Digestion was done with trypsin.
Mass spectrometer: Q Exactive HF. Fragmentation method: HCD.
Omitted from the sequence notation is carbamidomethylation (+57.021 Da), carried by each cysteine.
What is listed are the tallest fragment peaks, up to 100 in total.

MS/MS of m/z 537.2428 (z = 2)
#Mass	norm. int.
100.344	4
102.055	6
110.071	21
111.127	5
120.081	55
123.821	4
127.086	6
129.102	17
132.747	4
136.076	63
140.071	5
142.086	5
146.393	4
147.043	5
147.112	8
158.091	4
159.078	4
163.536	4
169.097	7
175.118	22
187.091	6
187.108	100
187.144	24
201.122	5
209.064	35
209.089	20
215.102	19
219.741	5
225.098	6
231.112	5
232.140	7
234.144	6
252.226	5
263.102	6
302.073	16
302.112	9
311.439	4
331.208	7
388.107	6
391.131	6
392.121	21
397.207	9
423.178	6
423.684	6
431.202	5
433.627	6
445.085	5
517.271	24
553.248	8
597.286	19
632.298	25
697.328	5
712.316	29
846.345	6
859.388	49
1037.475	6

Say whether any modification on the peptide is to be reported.
Modifications to report: none.

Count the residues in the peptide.
Residues: 9.

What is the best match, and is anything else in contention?
DVFDAEYSK
Confidence: 99%
Not ruled out: none

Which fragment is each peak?
102.06 (imm(E)), 120.08 (imm(F)), 129.10 (y1-H2O+), 136.08 (imm(Y)), 147.11 (y1+), 187.11 (a2+), 215.10 (b2+), 234.14 (y2+), 263.10 (int FD), 397.21 (y3+), 597.29 (y5+), 712.32 (y6+), 859.39 (y7+)

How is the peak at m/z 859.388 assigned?
m/z 859.388 represents y7+, namely the last 7 residues (FDAEYSK), charge 1+.